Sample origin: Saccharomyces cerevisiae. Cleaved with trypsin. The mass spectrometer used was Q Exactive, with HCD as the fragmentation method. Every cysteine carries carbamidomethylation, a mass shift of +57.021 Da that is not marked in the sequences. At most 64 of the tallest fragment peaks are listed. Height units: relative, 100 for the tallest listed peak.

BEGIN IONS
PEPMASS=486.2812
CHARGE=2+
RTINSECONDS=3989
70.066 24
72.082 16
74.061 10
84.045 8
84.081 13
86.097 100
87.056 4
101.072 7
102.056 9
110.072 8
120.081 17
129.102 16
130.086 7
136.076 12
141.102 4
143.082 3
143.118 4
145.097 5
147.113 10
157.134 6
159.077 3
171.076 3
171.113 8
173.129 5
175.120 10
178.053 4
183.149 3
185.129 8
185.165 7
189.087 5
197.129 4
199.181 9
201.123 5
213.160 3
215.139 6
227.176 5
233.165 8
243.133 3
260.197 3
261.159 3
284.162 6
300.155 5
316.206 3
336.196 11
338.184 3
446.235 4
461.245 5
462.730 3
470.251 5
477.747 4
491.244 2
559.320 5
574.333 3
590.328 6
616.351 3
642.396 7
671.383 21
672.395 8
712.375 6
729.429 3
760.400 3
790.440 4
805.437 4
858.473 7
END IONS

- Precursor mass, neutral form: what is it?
  970.548 Da, calculated as (m/z − 1.00728) × 2.

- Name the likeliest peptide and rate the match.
    LGELINNAK (secure)

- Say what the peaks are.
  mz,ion
84.045,imm(E-18)
84.081,imm(K-17)
86.097,imm(L/I)
87.056,imm(N)
102.056,imm(E)
129.102,y1-18
130.086,y1-17
143.118,a2
147.113,y1
171.113,b2
201.123,y2-17
300.155,b3
446.235,y4
559.320,y5
858.473,y8

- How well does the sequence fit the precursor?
  The theoretical m/z is 486.2796, which gives an error of +3.2 ppm.

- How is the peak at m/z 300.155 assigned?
  m/z 300.155 is assigned as b3, that is, the first 3 residues (LGE), charge 1+.

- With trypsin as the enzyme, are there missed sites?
  The peptide contains none.